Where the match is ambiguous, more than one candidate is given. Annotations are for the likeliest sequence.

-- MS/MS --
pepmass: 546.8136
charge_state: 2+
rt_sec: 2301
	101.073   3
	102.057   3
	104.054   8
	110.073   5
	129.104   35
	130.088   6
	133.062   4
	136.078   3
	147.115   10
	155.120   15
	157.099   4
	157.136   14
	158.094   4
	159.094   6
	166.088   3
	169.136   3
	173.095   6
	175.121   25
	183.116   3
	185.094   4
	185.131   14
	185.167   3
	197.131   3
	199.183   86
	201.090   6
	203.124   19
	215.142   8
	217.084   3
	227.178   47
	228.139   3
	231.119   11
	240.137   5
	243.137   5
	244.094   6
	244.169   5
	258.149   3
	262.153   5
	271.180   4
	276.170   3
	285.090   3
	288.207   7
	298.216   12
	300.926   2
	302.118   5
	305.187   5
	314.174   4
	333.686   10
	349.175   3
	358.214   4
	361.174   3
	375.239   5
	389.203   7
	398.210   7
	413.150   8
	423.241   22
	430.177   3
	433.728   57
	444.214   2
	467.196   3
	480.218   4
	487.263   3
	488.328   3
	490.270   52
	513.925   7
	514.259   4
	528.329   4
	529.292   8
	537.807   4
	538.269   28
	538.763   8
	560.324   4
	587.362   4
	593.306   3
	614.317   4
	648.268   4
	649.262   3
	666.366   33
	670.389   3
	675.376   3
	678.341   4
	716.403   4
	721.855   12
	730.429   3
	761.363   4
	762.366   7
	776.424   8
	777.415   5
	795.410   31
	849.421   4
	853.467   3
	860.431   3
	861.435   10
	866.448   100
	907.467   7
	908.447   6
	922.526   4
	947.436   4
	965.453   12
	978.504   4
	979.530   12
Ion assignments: y1+ +R (175.121); y2+ +T (276.170); y3+ +F (423.241); y4+ +D (538.269); y5+ +K (666.366); y5++ (333.686); y6+ +E (795.410); y6++ (398.210); y7+ +A (866.448); y7++ (433.728); y8+ +L (979.530); y8++ (490.270); b2+ +LL (227.178); b3+ +A (298.216); b6+ +EKD (670.389); y1-NH3+ (158.094); y6-H2O++ (389.203); y7-NH3+ (849.421); a2+ (199.183); precursor-H2O++ (537.807); internal LA-CO (157.136); internal AE-CO (173.095); internal LA (185.131); internal AE (201.090); internal EK-H2O (240.137); internal EK (258.149); internal LAE (314.174); internal AEKD (444.214); immonium E (102.057)
Plausible peptides:
1. LLAEKDFTR: almost certain
PTMs: none
Calculated monoisotopic mass: 1091.5975 Da
Precursor error: +13.8 ppm
Backbone bonds with an ion: 8 of 8
From protein: Ornithine carbamoyltransferase (argF, A0AAW8R9Z6)
Residues: 11-19
Species: Carnobacterium divergens
Measured neutral mass: 1091.613 Da
Termini: one end was not made by the enzyme
Order not shown by the fragments: none

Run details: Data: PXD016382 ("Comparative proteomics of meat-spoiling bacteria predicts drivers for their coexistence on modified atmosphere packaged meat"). Cleaved with trypsin. MS2 spectra: HCD, acquired on Q Exactive HF-X.